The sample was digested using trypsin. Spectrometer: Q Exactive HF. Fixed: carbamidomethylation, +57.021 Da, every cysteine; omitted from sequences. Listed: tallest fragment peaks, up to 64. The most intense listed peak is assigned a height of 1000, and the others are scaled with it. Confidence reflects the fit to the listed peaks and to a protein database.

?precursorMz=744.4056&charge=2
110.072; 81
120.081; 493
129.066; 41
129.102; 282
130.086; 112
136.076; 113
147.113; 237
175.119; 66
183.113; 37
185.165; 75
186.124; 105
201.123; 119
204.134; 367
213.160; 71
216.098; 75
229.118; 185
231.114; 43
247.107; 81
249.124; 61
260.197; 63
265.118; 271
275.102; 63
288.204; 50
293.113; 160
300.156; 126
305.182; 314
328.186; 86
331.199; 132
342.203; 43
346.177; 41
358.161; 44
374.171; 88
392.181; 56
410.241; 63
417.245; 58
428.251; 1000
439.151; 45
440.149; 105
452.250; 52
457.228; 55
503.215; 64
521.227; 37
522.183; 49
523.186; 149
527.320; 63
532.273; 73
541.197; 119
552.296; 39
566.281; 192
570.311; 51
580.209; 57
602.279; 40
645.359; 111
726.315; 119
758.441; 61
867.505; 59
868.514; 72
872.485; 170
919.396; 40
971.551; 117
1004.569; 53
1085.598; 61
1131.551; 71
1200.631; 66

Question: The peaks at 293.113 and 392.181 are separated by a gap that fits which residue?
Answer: They sit 99.068 apart, and that matches valine (V) (residue mass 99.068).

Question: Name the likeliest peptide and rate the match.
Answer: EYVEVEVLVPPSK
Confidence: 0.99
Runners-up: nothing close

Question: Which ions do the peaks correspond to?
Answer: 147.113 is y1, 331.199 is y3, 428.251 is y4, 527.320 is y5, 868.514 is y8, 293.113 is b2, 392.181 is b3, 521.227 is b4, 129.102 is y1-18, 130.086 is y1-17, 410.241 is y4-18, 275.102 is b2-18, 374.171 is b3-18, 503.215 is b4-18, 602.279 is b5-18, 265.118 is a2, 328.186 is internal-VEV, 342.203 is internal-EVL, 358.161 is internal-EVE, 457.228 is internal-VEVE, 136.076 is Imm-Y

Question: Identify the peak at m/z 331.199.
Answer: m/z 331.199 is assigned as y3, that is, the last 3 residues (PSK), charge 1+.

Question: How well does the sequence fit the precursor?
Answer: The m/z calculates to 744.4032, so the error is +3.2 ppm.

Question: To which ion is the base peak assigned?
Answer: The peak at m/z 428.251 comes from y4, that is, the last 4 residues (PPSK), charge 1+.